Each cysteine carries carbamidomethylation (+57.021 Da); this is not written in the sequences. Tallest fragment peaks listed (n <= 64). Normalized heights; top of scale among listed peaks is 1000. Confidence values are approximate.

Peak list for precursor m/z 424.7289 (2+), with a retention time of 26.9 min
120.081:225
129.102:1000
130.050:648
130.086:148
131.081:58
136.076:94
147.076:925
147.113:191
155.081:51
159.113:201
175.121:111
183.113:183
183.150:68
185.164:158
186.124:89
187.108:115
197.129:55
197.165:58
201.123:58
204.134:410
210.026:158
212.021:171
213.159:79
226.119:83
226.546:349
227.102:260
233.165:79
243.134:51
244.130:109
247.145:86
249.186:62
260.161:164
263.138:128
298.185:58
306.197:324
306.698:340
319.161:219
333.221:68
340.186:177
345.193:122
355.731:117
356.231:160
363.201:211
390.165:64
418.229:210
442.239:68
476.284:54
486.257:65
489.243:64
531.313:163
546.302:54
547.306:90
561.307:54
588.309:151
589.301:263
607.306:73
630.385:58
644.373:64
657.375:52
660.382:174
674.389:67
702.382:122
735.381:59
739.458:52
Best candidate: KAYPELQ - 70%
Neutral mass: 847.443 Da
What each peak is:
147.076: y1
130.050: y1-NH3
589.301: b5
363.201: b3
183.113: b2-NH3
340.186: int. PEL
260.161: y2
702.382: b6
345.193: b3-H2O
136.076: Imm-Y
442.239: b4-H2O
674.389: a6
486.257: y4
390.165: int. YPE
561.307: a5
243.134: y2-NH3

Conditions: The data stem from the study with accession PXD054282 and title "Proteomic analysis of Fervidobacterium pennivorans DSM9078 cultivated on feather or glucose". Sample: Fervidobacterium pennivorans DSM 9078. Conditions of this sample: strain: DSM 9078; genome: CP003260. Cleavage enzyme: trypsin. Data acquired on Orbitrap Exploris 480.